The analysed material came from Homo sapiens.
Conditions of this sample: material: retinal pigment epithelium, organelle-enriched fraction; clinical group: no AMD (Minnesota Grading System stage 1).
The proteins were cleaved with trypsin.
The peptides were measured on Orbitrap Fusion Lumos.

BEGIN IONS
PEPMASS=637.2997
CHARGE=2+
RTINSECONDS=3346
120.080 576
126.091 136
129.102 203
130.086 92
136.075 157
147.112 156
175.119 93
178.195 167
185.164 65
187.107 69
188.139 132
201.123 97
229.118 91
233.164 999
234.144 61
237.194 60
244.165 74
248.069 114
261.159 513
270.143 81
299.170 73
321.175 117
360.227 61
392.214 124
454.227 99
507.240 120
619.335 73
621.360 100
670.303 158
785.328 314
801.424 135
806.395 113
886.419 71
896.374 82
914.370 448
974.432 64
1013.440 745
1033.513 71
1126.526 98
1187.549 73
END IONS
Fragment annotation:
ion	m/z
y1 +K	147.112
y2 +S	234.144
y3 +S	321.175
y4 +A	392.214
y5 +D	507.240
y6 +Y	670.303
y7 +D	785.328
y8 +E	914.370
y9 +V	1013.440
y10 +L	1126.526
b2 +FL	261.159
b3 +V	360.227
y1-H2O	129.102
y1-NH3	130.086
a2	233.164
internal VE-CO	201.123
internal VE	229.118
Imm-F	120.080
Imm-Y	136.075
Candidate: FLVEDYDASSK
Posterior probability: 0.99
Modifications: none | Mass error: -2.0 ppm | Intensity explained: 73% | Species: Homo sapiens | Precursor neutral mass: 1272.585 Da | Order taken from the database: none